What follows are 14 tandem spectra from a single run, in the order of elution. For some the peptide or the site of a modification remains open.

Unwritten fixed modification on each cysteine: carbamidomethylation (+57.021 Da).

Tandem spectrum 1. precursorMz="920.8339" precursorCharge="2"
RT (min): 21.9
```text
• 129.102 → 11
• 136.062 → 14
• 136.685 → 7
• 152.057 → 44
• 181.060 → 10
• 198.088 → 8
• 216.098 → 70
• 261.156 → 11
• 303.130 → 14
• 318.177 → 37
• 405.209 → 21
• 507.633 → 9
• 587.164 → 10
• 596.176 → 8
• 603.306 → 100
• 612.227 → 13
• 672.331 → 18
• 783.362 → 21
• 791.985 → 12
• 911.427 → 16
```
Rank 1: SQSS[+79.9663]DTEQQS[+79.9663]PTSGGGK (confidence 40%); alternatively SQSSDT[+79.9663]EQQS[+79.9663]PTSGGGK (confidence 40%); alternatively SQS[+79.9663]SDTEQQS[+79.9663]PTSGGGK (confidence 5%)
These differ only in where the modification sits.
Source protein: Eukaryotic translation initiation factor 4B (EIF4B, P23588)
Explained peaks, taking the likeliest candidate:
- 129.10: y(1)-18
- 198.09: b(2)-18
- 216.10: b(2)
- 261.16: y(3)
- 303.13: b(3)
- 318.18: y(4)
- 405.21: y(5)
- 603.31: y(7)
- 672.33: y(8)-98

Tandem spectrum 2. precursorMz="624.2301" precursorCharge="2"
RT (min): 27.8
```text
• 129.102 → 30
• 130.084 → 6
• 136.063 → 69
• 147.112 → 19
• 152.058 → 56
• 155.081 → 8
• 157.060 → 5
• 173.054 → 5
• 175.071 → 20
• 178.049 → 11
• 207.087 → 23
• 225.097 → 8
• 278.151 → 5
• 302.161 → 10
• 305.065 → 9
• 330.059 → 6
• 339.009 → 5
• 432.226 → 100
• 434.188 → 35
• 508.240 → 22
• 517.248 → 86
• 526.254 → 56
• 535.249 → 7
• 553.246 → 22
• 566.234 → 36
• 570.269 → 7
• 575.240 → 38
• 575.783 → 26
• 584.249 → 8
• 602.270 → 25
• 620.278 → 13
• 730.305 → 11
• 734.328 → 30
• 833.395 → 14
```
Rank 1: HS[+79.9663]LSGSS[+79.9663]PGMK (confidence 45%); alternatively HS[+79.9663]LS[+79.9663]GSSPGMK (confidence 25%); alternatively HS[+79.9663]LSGS[+79.9663]SPGMK (confidence 10%); alternatively HSLS[+79.9663]GSS[+79.9663]PGMK (confidence 5%)
These differ only in where the modification sits.
Source protein: Serine/arginine repetitive matrix protein 2 (SRRM2, Q9UQ35)
Explained peaks, taking the likeliest candidate:
- 129.10: y(1)-18
- 130.08: y(1)-17
- 147.11: y(1)
- 207.09: b(2)-98
- 278.15: y(2)
- 305.07: b(2)
- 432.23: y(4)
- 575.24: p-98^2

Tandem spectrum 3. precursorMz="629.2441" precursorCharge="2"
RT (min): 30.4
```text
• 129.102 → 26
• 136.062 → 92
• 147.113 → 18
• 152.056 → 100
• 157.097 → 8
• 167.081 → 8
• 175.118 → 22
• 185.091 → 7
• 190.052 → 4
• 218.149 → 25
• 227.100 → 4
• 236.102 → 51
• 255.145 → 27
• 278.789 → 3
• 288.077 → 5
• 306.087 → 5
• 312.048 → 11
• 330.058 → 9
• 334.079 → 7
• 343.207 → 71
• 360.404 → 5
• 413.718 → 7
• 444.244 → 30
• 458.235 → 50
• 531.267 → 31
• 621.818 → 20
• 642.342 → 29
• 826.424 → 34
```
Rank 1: S[+79.9663]PS[+79.9663]PSPTPEAK (confidence 99%)
Elemental formula: C47H78N12O24P2
Source protein: SWI/SNF complex subunit SMARCC2 (SMARCC2, Q8TAQ2)
Stretches of unproven order: S1-S3, P4-S5, P6-T7, P8-E9
Explained peaks:
- 129.10: y(1)-18
- 147.11: y(1)
- 167.08: b(2)-98
- 218.15: y(2)
- 334.08: b(3)-98
- 413.72: y(8)^2
- 444.24: y(4)
- 642.34: y(6)
- 826.42: y(8)

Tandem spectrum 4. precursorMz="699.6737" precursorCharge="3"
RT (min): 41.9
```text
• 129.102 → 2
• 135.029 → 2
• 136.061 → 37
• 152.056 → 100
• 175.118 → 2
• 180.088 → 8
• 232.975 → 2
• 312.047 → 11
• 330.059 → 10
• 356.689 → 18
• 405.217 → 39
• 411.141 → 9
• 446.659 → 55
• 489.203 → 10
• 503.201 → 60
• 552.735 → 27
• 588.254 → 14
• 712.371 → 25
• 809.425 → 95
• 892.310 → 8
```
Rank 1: RHS[+79.9663]CAEALVALPPGASPQR (confidence 90%)
Elemental formula: C85H142N29O29PS
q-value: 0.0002
Source protein: Nuclear factor of activated T-cells, cytoplasmic 2 (NFATC2, Q13469)
Stretches of unproven order: R1-E6, P13-Q18
Explained peaks:
- 175.12: y(1)
- 356.69: y(7)^2
- 405.22: y(8)^2
- 411.14: b(6)^2
- 446.66: b(7)^2
- 503.20: b(8)^2
- 552.74: b(9)^2
- 588.25: b(10)^2
- 712.37: y(7)
- 809.43: y(8)
- 892.31: b(7)

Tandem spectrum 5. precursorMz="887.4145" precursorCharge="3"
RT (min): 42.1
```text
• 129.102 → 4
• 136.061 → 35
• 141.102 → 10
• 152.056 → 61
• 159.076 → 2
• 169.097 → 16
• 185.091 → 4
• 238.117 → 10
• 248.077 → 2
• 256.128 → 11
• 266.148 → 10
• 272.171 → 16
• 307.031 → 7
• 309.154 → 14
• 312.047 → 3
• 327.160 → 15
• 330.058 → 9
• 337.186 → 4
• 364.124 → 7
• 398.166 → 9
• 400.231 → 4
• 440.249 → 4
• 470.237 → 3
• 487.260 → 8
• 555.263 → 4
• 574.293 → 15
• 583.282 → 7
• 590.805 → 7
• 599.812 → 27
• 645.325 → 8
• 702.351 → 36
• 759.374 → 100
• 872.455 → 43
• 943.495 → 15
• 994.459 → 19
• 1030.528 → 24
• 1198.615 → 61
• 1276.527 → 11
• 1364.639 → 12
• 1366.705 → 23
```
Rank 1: [+42.0106]-ASGS[+79.9663]AGKPTGEAASPAPASAIGGASSQPR (confidence 60%); alternatively [+42.0106]-AS[+79.9663]GSAGKPTGEAASPAPASAIGGASSQPR (confidence 25%); alternatively [+42.0106]-ASGSAGKPTGEAAS[+79.9663]PAPASAIGGASSQPR (confidence 5%); alternatively [+42.0106]-ASGSAGKPT[+79.9663]GEAASPAPASAIGGASSQPR (confidence 5%)
These differ only in where the modification sits.
Source protein: Talin rod domain-containing protein 1 (TLNRD1, Q9H1K6)
Explained peaks, taking the likeliest candidate:
- 141.10: int PA-28
- 159.08: int TG
- 169.10: int PA
- 185.09: int SP
- 238.12: int PTG-18
- 256.13: int PTG
- 266.15: int PAP
- 272.17: y(2)
- 337.19: int PAPA
- 398.17: b(5)-98
- 400.23: y(3)
- 440.25: int PASAI
- 470.24: y(4)-17
- 487.26: y(4)
- 555.26: b(13)-98^2
- 574.29: y(5)
- 583.28: b(7)-98
- 590.81: y(13)-18^2
- 599.81: y(13)^2
- 645.33: y(6)
- 702.35: y(7)
- 759.37: y(8)
- 872.46: y(9)
- 943.50: y(10)
- 1030.53: y(11)
- 1198.62: y(13)
- 1276.53: b(14)-18
- 1364.64: b(16)-98
- 1366.71: y(15)

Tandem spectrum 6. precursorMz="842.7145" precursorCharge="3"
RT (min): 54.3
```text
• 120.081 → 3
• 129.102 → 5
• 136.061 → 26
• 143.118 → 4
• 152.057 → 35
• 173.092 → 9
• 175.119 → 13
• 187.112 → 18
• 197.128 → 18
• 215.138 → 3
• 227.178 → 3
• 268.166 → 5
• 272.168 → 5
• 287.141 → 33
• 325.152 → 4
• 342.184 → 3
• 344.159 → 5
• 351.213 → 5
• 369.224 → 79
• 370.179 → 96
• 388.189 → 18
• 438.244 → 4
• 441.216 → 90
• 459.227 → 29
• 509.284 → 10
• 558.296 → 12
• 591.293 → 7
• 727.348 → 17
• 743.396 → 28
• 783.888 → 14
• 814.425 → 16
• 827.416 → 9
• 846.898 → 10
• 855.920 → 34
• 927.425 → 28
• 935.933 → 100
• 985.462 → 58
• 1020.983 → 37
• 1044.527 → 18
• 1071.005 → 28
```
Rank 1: [+42.0106]-MLTAVCGSLGSQHTEAPHAS[+79.9663]PPR (confidence 99%)
Elemental formula: C102H165N32O37PS2
Source protein: Transcription factor Sp6 (SP6, Q3SY56)
Stretches of unproven order: M1-L2, C6-S20
Explained peaks:
- 173.09: int TA
- 175.12: y(1)
- 197.13: int LT-18
- 215.14: int LT
- 272.17: y(2)
- 287.14: b(2)
- 351.21: y(3)-18
- 369.22: y(3)
- 370.18: b(3)-18
- 388.19: b(3)
- 438.24: y(4)-98
- 441.22: b(4)-18
- 459.23: b(4)
- 509.28: y(5)-98
- 558.30: b(5)
- 591.29: y(11)-98^2
- 727.35: y(14)-98^2
- 743.40: y(7)-98
- 783.89: y(15)-98^2
- 814.43: y(8)-98
- 855.92: y(17)-98^2
- 935.93: y(18)-98^2
- 985.46: y(19)-98^2
- 1020.98: y(20)-98^2
- 1044.53: y(10)-98

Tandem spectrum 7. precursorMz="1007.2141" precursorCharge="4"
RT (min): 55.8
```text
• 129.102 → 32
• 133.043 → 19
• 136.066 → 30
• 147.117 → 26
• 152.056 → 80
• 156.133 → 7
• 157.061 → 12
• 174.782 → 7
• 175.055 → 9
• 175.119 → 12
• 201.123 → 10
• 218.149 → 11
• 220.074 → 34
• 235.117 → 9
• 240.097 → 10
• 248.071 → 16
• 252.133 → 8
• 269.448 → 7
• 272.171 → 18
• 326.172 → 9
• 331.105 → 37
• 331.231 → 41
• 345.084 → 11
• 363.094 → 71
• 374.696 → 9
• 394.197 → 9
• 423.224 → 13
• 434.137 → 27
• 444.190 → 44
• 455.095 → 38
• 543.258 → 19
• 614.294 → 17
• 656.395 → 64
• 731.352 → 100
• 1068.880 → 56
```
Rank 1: CSDAAGYPHATHDLEGPPLDAYSIQGQHTIS[+79.9663]PLDLAK (confidence 45%)
Explained peaks:
- 129.10: y(1)-18
- 133.04: a(1)
- 201.12: y(2)-17
- 218.15: y(2)
- 220.07: a(2)
- 248.07: b(2)
- 252.13: int GPP
- 326.17: int PLD
- 331.23: y(3)
- 345.08: b(3)-18
- 363.09: b(3)
- 423.22: int PPLD
- 434.14: b(4)
- 656.40: y(6)

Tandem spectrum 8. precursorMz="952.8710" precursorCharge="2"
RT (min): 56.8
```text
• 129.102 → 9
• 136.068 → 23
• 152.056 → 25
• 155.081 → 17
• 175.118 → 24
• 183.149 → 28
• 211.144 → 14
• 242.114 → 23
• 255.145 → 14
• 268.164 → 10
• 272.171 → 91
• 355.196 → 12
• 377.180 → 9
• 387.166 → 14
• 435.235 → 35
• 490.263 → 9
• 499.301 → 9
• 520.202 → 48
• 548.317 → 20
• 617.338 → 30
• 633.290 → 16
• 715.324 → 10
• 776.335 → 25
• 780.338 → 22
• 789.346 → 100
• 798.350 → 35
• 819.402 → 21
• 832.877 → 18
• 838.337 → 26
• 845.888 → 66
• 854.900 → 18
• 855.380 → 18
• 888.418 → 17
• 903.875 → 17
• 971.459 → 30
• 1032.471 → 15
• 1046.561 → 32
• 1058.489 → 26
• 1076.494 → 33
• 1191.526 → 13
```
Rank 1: LPGSYDS[+79.9663]TSSDS[+79.9663]LYPR (confidence 70%); alternatively LPGSYDSTS[+79.9663]SDS[+79.9663]LYPR (confidence 15%); alternatively LPGSYDST[+79.9663]SSDS[+79.9663]LYPR (confidence 5%)
These differ only in where the modification sits.
Source protein: Linker for activation of T-cells family member 1 (LAT, O43561)
Explained peaks, taking the likeliest candidate:
- 175.12: y(1)
- 183.15: a(2)
- 211.14: b(2)
- 242.11: int PGS
- 255.15: y(2)-17
- 268.16: b(3)
- 272.17: y(2)
- 355.20: b(4)
- 435.24: y(3)
- 520.20: int PGSYD
- 548.32: y(4)
- 617.34: y(5)-98
- 633.29: b(6)
- 715.32: y(5)
- 819.40: y(7)-98
- 903.88: p-98^2

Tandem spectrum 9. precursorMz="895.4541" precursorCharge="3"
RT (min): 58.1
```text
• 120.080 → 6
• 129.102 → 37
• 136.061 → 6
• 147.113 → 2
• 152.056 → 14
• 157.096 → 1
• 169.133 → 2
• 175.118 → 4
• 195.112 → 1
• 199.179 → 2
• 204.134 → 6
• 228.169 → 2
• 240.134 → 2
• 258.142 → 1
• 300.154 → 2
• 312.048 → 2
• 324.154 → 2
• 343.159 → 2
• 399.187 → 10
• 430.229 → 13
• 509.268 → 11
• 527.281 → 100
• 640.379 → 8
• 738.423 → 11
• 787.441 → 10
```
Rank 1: VKGEILLEEEKS[+79.9663]TDFVFIPPEGK (confidence 50%); alternatively VKGEILLEEEKST[+79.9663]DFVFIPPEGK (confidence 40%)
These differ only in where the modification sits.
Source protein: Telomere-associated protein RIF1 (RIF1, Q5UIP0)
Explained peaks, taking the likeliest candidate:
- 120.08: imm F
- 129.10: y(1)-18
- 147.11: y(1)
- 195.11: int PP
- 204.13: y(2)
- 228.17: b(2)
- 240.13: int EK-18
- 258.14: int EK
- 300.15: int GEI
- 324.15: int PPE
- 430.23: y(4)
- 509.27: y(5)-18
- 527.28: y(5)
- 787.44: y(7)

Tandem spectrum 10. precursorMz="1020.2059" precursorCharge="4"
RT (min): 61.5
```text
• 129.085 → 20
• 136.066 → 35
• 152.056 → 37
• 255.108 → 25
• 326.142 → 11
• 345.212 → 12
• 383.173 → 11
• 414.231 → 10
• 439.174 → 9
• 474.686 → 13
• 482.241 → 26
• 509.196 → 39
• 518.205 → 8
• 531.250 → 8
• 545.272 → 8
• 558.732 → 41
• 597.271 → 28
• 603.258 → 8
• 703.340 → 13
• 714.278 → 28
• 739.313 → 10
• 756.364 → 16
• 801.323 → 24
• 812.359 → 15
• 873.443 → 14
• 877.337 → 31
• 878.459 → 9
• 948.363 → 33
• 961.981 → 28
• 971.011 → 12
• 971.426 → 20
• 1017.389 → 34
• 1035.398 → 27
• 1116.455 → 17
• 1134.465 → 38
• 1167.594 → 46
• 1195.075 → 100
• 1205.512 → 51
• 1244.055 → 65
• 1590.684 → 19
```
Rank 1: HSSEESGYASVAGQSLPGPMVDQSPSVSTSFGLSAMS[+79.9663]PTK (confidence 90%)
Elemental formula: C169H266N45O66PS2
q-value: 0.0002
Source protein: Zinc finger and BTB domain-containing protein 16 (ZBTB16, Q05516)
Stretches of unproven order: H1-G7, G13-S15, P17-F31, G32-L33, S34-S37, P38-K40
Explained peaks:
- 345.21: y(3)
- 383.17: int PGPM
- 414.23: y(4)-98
- 439.17: b(8)^2
- 474.69: b(9)^2
- 482.24: int PGPMV
- 509.20: b(10)-18^2
- 518.21: b(10)^2
- 545.27: y(5)-98
- 558.73: b(11)-18^2
- 597.27: int PGPMVD
- 603.26: b(12)^2
- 703.34: y(7)-98
- 714.28: b(7)
- 739.31: b(15)^2
- 801.32: y(7)
- 873.44: y(9)-98
- 877.34: b(8)
- 948.36: b(9)
- 971.43: y(9)
- 1017.39: b(10)-18
- 1035.40: b(10)
- 1116.46: b(11)-18
- 1134.47: b(11)
- 1205.51: b(12)
- 1590.68: b(16)

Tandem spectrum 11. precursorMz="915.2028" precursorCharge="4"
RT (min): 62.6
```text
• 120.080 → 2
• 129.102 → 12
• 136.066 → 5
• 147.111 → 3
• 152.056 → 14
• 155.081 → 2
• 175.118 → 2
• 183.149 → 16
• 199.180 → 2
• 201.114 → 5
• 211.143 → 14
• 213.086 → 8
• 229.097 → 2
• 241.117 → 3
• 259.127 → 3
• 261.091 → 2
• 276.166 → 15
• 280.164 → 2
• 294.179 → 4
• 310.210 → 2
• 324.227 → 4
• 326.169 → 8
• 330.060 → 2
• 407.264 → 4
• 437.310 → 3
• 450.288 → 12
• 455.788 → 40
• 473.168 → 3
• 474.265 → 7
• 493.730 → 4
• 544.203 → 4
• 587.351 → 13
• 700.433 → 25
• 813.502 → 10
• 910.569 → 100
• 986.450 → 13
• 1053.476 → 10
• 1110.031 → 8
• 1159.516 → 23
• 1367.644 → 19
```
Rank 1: VKTELLESEQGS[+79.9663]PNVHNYPDMEAVPLLLNNVK (confidence 50%); alternatively VKTELLESEQGSPNVHNY[+79.9663]PDMEAVPLLLNNVK (confidence 20%); alternatively VKTELLES[+79.9663]EQGSPNVHNYPDMEAVPLLLNNVK (confidence 10%); alternatively VKT[+79.9663]ELLESEQGSPNVHNYPDMEAVPLLLNNVK (confidence 5%)
These differ only in where the modification sits.
Source protein: Krueppel-like factor 12 (KLF12, Q9Y4X4)
Explained peaks, taking the likeliest candidate:
- 129.10: y(1)-18
- 147.11: y(1)
- 211.14: b(2)-17
- 213.09: int PD
- 261.09: int ME
- 294.18: y(5)^2
- 310.21: int VPL
- 324.23: int PLL
- 407.26: y(7)^2
- 437.31: int PLLL
- 455.79: y(8)^2
- 473.17: int PDME
- 474.27: y(4)
- 544.20: int PDMEA
- 587.35: y(5)
- 700.43: y(6)
- 910.57: y(8)
- 1053.48: b(18)^2
- 1159.52: b(20)^2

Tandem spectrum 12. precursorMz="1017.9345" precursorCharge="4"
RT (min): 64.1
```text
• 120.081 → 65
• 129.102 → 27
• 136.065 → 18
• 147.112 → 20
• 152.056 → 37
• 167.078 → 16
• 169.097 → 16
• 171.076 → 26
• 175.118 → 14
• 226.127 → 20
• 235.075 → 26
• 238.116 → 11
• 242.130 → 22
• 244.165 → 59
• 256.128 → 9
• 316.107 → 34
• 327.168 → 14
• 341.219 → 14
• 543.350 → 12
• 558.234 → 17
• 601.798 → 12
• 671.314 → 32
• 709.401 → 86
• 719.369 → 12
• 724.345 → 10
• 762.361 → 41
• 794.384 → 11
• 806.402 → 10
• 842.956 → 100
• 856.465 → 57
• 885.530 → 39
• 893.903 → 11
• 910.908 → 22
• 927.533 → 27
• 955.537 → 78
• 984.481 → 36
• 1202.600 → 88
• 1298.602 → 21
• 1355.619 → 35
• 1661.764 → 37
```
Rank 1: NRPLLDFVSM[+15.9949]EELNDMDDYDS[+79.9663]EDDNDWRPTVVK (confidence 65%); alternatively NRPLLDFVSM[+15.9949]EELNDMDDY[+79.9663]DSEDDNDWRPTVVK (confidence 20%)
These differ only in where the modification sits.
Source protein: PHD finger protein 14 (PHF14, O94880)
Explained peaks, taking the likeliest candidate:
- 120.08: imm F
- 129.10: y(1)-18
- 147.11: y(1)
- 341.22: y(6)-18^2
- 543.35: y(5)
- 709.40: b(6)
- 724.35: b(12)^2
- 856.47: b(7)
- 885.53: y(7)
- 910.91: y(15)-98^2
- 955.54: b(8)

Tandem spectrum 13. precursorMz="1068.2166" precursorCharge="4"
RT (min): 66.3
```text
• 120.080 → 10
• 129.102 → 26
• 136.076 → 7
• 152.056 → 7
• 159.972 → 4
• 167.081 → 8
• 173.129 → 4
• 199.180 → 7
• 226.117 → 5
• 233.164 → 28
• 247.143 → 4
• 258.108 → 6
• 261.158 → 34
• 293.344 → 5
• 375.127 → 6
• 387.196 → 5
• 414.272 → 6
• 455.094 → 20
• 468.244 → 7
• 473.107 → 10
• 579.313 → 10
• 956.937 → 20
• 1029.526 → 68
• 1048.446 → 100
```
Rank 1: FIVTLDGVPS[+79.9663]PPGYMSDQEEDMCFEGMKPVNQTAASNK (confidence 40%); alternatively FIVTLDGVPSPPGYMS[+79.9663]DQEEDMCFEGMKPVNQTAASNK (confidence 10%); alternatively FIVT[+79.9663]LDGVPSPPGYMSDQEEDMCFEGMKPVNQTAASNK (confidence 5%); alternatively FIVTLDGVPSPPGY[+79.9663]MSDQEEDMCFEGMKPVNQTAASNK (confidence 5%)
These differ only in where the modification sits.
Explained peaks, taking the likeliest candidate:
- 120.08: imm F
- 129.10: y(1)-18
- 136.08: imm Y
- 233.16: a(2)
- 258.11: int QE
- 261.16: b(2)
- 579.31: y(11)^2
- 956.94: y(17)^2
- 1029.53: y(10)

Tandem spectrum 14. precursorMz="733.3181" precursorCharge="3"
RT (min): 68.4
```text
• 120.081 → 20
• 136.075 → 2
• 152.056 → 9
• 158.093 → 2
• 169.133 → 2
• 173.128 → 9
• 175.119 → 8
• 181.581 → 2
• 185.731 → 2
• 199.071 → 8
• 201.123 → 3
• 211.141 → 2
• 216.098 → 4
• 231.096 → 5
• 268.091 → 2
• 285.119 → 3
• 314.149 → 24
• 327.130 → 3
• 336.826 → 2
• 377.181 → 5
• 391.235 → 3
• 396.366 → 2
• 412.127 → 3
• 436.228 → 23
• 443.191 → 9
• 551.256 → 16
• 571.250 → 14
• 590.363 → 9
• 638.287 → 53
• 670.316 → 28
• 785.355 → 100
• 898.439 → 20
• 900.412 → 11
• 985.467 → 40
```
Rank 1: S[+79.9663]PFEGAVTESQSLFSDNFR (confidence 99%)
Elemental formula: C93H137N24O36P
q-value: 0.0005
Source protein: CCR4-NOT transcription complex subunit 4 (CNOT4, O95628)
Stretches of unproven order: S1-F3, E4-Q11, N17-F18
Explained peaks:
- 120.08: imm F
- 158.09: y(1)-17
- 173.13: int VT-28
- 175.12: y(1)
- 201.12: int VT
- 216.10: int SQ
- 231.10: int TE
- 314.15: b(3)-98
- 412.13: b(3)
- 436.23: y(3)
- 443.19: b(4)-98
- 551.26: y(4)
- 571.25: b(6)-98
- 638.29: y(5)
- 670.32: b(7)-98
- 785.36: y(6)
- 898.44: y(7)
- 900.41: b(9)-98
- 985.47: y(8)

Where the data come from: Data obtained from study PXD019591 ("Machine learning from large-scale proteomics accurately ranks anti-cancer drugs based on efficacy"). Source species: Homo sapiens. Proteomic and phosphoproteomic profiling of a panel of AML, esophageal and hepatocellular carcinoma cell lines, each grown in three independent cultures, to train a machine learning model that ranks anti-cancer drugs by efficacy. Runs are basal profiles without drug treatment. Sample conditions: material: cancer cell line. The proteins were cleaved with trypsin. Tandem mass spectra were obtained on Q Exactive Plus.